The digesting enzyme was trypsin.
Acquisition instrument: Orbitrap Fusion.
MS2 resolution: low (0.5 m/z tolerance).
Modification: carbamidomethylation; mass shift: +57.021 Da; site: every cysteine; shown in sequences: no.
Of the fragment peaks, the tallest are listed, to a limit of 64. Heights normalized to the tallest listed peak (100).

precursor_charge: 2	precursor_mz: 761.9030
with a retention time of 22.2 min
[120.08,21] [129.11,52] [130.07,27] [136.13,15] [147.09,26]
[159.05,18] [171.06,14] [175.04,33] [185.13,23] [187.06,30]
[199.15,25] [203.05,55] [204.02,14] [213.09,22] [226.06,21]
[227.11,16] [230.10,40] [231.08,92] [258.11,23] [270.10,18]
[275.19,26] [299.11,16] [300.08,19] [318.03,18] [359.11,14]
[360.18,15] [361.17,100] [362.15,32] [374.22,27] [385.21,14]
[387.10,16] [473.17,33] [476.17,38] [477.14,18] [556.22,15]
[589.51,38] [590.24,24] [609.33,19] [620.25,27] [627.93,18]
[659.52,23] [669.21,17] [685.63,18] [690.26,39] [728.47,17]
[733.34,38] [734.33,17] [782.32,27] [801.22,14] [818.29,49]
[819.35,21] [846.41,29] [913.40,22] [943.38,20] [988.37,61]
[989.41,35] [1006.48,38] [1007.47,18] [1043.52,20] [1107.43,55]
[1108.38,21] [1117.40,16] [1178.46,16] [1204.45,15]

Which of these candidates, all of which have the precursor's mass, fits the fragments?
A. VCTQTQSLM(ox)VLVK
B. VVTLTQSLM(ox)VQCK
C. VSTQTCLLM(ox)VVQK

Selected: C, VSTQTCLLM(ox)VVQK. Totals of matched b and y ions: 5 for A, 5 for B and 11 for C.

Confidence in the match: very strong, 99%
Fragment assignments:
y9 1107.43
y1-H2O 129.11
y6 733.34
y8 1006.48
y4 473.17
b2 187.06
y7 846.41
y5 620.25
y3 374.22
y1 147.09
y2 275.19
y2-NH3 258.11
y9+i 1108.38
b3-H2O 270.10
y8+i 1007.47
a2 159.05
y6+i 734.33